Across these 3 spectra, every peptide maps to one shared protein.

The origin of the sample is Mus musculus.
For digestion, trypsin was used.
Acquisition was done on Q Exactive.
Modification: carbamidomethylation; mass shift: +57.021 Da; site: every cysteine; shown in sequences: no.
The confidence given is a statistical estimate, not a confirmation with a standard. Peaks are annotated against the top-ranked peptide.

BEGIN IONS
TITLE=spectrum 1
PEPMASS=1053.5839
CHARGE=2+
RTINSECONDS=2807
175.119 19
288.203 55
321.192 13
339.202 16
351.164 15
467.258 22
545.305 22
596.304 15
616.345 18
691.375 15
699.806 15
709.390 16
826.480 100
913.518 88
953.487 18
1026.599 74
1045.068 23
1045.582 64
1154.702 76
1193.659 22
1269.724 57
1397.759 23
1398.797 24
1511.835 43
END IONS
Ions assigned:
175.119  y1 +R
288.203  y2 +L
545.305  y4 +QE
616.345  y5 +A
826.480  y7 +PL
913.518  y8 +S
1026.599  y9 +L
1154.702  y10 +K
1269.724  y11 +D
1397.759  y12 +Q
339.202  b3 +[Gln->pyro-Glu]-QKV
467.258  b4 +Q
596.304  b5 +E
709.390  b6 +L
1193.659  b10
321.192  b3-H2O
691.375  b6-H2O
1045.068  parent-NH3(2+)
Putative peptide: [Gln->pyro-Glu]-QKVQELQDKLSPLAQELR
P(correct): 0.99

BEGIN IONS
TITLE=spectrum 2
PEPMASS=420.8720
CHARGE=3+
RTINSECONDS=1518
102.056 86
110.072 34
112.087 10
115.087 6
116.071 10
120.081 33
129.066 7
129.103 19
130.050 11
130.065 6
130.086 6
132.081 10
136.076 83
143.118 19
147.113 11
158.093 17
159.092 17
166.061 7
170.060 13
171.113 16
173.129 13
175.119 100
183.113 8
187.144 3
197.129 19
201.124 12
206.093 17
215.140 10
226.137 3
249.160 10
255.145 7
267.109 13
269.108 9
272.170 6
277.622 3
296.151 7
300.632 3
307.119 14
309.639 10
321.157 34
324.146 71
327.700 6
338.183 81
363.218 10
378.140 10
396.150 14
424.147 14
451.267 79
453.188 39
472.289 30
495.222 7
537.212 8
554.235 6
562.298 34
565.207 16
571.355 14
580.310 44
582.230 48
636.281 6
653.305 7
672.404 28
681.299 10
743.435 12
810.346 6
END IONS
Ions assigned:
175.119  y1 +R
338.183  y2 +Y
451.267  y3 +I
226.137  y3(2+)
580.310  y4 +E
324.146  b2 +WH
453.188  b3 +E
582.230  b4 +E
681.299  b5 +V
810.346  b6 +E
158.093  y1-NH3
321.157  y2-NH3
562.298  y4-H2O
296.151  a2
554.235  a4
653.305  a5
267.109  HE internal
378.140  HEE-H2O internal
396.150  HEE internal
495.222  HEEV internal
102.056  imm(E)
110.072  imm(H)
112.087  imm(R-NH3)
136.076  imm(Y)
159.092  imm(W)
Putative peptide: WHEEVEIYR
P(correct): 0.99

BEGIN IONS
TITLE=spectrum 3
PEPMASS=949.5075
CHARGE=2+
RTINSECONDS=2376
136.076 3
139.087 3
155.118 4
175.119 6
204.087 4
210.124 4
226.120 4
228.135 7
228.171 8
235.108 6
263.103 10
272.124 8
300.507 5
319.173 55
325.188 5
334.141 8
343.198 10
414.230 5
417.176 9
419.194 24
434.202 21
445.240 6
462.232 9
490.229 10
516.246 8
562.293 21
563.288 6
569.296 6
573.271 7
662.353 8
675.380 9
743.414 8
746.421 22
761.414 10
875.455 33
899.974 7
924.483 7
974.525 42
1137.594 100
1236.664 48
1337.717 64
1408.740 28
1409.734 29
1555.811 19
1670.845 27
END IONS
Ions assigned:
175.119  y1 +R
319.173  y3 +SG
434.202  y4 +D
562.293  y5 +K
675.380  y6 +I
746.421  y7 +A
875.455  y8 +E
974.525  y9 +V
1137.594  y10 +Y
569.296  y10(2+)
1236.664  y11 +V
1337.717  y12 +T
1408.740  y13 +A
1555.811  y14 +F
1670.845  y15 +D
899.974  y16(2+) +K
228.171  b2 +VK
343.198  b3 +D
662.353  b6 +FAT
761.414  b7 +V
924.483  b8 +Y
417.176  y4-NH3
325.188  b3-H2O
743.414  b7-H2O
235.108  DF-CO internal
263.103  DF internal
334.141  DFA internal
462.232  KDFA internal
136.076  imm(Y)
1409.734  y13 M+1
Putative peptide: VKDFATVYVEAIKDSGR
P(correct): 0.99

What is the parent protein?
Apolipoprotein A-I (APOA1, P15497, Bos taurus).

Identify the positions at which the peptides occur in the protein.
VKDFATVYVEAIKDSGR (34-50), WHEEVEIYR (131-139), QKVQELQDKLSPLAQELR (155-172).

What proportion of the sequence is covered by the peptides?
The covered part amounts to 44 of 265 residues (17%).